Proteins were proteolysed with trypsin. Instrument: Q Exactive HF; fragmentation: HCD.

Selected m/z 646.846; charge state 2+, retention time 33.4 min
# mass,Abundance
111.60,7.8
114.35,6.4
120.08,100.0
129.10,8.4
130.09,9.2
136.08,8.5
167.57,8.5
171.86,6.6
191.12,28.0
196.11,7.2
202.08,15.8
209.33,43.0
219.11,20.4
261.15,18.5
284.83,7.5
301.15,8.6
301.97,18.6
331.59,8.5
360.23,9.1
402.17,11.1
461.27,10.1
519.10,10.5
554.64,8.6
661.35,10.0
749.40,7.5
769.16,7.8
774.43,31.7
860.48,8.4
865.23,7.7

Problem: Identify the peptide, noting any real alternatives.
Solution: FANSVLEATVGGK (99%)

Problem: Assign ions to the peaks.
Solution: imm(F) 120.08; y_1-H2O+ 129.10; y_1-NH3+ 130.09; a_2+ 191.12; internal-NS 202.08; b_2+ 219.11; y_3+ 261.15; internal-NSV 301.15; y_4+ 360.23; b_4-H2O+ 402.17; y_5+ 461.27; y_7+ 661.35; y_8+ 774.43

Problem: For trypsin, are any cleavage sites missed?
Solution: None were missed.